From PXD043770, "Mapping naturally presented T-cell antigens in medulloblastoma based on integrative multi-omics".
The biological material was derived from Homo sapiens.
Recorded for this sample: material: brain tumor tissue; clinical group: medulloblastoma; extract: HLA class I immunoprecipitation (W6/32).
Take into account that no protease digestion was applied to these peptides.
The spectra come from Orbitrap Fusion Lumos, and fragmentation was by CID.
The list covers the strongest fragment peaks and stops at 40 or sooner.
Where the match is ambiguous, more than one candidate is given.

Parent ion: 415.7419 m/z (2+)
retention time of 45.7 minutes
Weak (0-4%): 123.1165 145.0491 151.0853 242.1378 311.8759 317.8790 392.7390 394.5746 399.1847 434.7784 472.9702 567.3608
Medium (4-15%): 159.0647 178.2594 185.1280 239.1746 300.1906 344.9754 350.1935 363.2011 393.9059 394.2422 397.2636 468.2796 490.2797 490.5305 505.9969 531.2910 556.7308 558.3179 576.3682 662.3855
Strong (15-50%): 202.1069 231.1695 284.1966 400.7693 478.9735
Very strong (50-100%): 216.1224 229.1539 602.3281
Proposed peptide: APPPPAAPL
How sure: confident, 98%
Lower-ranked matches: nothing close
Molecular formula: C40H63N9O10; Calculated mass: 829.4698 Da; Explained intensity: 38%; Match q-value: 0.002; Protein: Sortilin (SORT1, Q99523); Taxon: Homo sapiens; Precursor neutral mass: 829.469 Da
Peaks accounted for: 602.33 [b7]; 229.15 [y2]; 531.29 [b6]; 363.20 [b4]; 300.19 [y3]; 468.28 [y5]; 662.39 [y7]; 151.09 [b2-H2O]